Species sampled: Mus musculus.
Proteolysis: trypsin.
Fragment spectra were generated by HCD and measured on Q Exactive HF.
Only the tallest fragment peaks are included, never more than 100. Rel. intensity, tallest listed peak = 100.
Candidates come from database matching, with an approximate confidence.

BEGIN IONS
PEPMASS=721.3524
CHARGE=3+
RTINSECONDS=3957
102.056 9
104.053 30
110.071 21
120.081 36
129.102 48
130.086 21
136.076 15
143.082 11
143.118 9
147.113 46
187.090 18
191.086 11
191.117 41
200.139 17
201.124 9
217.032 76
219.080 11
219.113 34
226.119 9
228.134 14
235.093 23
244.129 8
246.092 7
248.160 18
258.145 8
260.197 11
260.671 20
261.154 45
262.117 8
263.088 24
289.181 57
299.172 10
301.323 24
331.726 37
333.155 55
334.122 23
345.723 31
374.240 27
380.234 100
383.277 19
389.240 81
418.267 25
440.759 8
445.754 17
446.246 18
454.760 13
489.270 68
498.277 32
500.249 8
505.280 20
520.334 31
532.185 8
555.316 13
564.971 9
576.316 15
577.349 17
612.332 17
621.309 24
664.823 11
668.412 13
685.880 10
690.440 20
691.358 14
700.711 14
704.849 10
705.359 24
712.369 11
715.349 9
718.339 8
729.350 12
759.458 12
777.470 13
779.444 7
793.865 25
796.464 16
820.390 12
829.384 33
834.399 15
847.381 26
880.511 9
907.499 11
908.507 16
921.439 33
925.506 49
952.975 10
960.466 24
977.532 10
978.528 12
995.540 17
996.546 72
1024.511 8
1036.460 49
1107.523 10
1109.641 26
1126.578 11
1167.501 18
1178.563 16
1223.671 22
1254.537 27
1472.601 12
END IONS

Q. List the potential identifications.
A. {"RLIHGLSMSMDSEEAMINK": "99%"}

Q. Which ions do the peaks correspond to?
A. 102.056 = imm E, 104.053 = imm M, 110.071 = imm H, 129.102 = y1-18, 130.086 = y1-17, 147.113 = y1, 191.086 = int(SM-28), 200.139 = int(IN-28), 201.124 = int(LS), 219.080 = int(SM), 228.134 = int(IN), 244.129 = y2-17, 258.145 = int(GLS), 260.671 = b4^2, 261.154 = y2, 289.181 = b5^2, 345.723 = b6^2, 374.240 = y3, 380.234 = b7-18^2, 383.277 = b3, 389.240 = b7^2, 445.754 = b8-18^2, 446.246 = b8-17^2, 454.760 = b8^2, 489.270 = b9-18^2, 498.277 = b9^2, 505.280 = y4, 520.334 = b4, 576.316 = y5, 577.349 = b5, 621.309 = b11^2, 664.823 = b12^2, 690.440 = b6, 705.359 = y6, 715.349 = prec-18^3, 729.350 = b13^2, 759.458 = b7-18, 777.470 = b7, 793.865 = b14^2, 820.390 = b15-18^2, 829.384 = b15^2, 834.399 = y7, 880.511 = a8, 908.507 = b8, 921.439 = y8, 977.532 = b9-18, 978.528 = b9-17, 995.540 = b9, 1036.460 = y9, 1126.578 = b10, 1167.501 = y10, 1254.537 = y11, 1472.601 = y13

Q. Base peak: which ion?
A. m/z 380.234 is labelled b7-18^2, which refers to the first 7 residues (RLIHGLS), charge 2+ after loss of water.

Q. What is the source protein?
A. Cullin-2 (Cul2, Q9D4H8), residues 442 to 460.

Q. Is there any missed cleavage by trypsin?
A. The number of missed sites is 1: after R1.